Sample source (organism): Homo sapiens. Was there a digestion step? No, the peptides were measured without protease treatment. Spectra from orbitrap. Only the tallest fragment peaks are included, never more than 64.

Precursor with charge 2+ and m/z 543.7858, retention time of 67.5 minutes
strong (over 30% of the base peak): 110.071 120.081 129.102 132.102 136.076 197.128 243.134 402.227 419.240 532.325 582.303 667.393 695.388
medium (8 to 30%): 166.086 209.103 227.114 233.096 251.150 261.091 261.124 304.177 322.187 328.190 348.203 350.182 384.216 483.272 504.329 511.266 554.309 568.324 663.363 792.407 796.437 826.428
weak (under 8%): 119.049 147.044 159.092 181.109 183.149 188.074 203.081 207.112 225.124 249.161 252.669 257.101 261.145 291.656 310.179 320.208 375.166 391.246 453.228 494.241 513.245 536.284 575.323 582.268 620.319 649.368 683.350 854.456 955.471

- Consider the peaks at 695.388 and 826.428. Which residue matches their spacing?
  The spacing comes out at 131.040. That corresponds to methionine (M), residue mass 131.040.

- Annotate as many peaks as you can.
  y1 132.10, y2 261.15, b2 261.12, b4 511.27, b5 582.30, b5²⁺ 291.66, b6 695.39, b7 826.43, b8 955.47, y2-H2O 243.13, a4 483.27, a5 554.31, a6 667.39, int(LHA) 322.19, int(PLH) 348.20, int(PLHA) 419.24, int(HAIM) 453.23, int(PLHAI) 532.33, int(PLHAIM) 663.36, imm H 110.07, imm Y 136.08

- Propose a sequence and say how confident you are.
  {"YPLHAIMEI": "99%"}

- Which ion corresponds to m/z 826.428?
  m/z 826.428 is b7: the first 7 residues (YPLHAIM), charge 1+.

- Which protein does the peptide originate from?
  Wolframin (WFS1, O76024), residues 291 to 299.

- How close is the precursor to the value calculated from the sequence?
  Calculated m/z 543.7863 implies an error of -0.8 ppm.

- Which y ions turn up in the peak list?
  y1 and y2.